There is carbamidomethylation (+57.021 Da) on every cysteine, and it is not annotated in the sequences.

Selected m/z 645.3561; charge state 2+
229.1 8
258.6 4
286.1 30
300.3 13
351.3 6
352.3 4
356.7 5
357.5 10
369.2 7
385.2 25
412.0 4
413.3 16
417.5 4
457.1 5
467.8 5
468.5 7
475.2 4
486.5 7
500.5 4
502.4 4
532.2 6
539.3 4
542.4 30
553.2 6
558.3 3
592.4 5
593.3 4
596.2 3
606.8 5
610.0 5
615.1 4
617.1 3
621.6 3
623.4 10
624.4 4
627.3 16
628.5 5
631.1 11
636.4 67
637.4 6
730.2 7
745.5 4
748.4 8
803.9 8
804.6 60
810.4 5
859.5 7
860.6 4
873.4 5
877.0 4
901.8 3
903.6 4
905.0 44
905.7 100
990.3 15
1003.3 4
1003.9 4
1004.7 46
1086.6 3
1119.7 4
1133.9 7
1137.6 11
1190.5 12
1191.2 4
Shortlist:
  VGEVTYVELFK(+6) (confidence 0.99)
Modifications: a heavy SILAC label on K11; Elemental formula: C55[13C]6H94N12O18; Calculated mass: 1288.7010 Da; Explained intensity: 61%; Bonds covered: 8 of 10; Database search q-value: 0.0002; Protein: Myelin expression factor 2 (Myef2, Q8C854); Position in protein: 115-125
Annotation: b3 (286.1), y2 (300.3), b4 (385.2), y3 (413.3), y4 (542.4), y5-H2O (623.4), precursor-H2O++ (636.4), b7 (748.4), y6 (804.6), b8-H2O (859.5), b8-H2O M+1 (860.6), y7 (905.7), b9 (990.3), y8 (1004.7), b10-H2O (1119.7), b10 (1137.6), y10 (1190.5)

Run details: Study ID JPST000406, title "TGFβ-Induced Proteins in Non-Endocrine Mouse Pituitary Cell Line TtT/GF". organism=Mus musculus. Sample details: strain: TtT/GF; material: cultured cells; silac mix: vehicle (light) and TGFβ (heavy); fraction: fraction 3. Digest: trypsin. Mass spectrometer used: LTQ Orbitrap. MS2 resolution: low (0.5 m/z tolerance).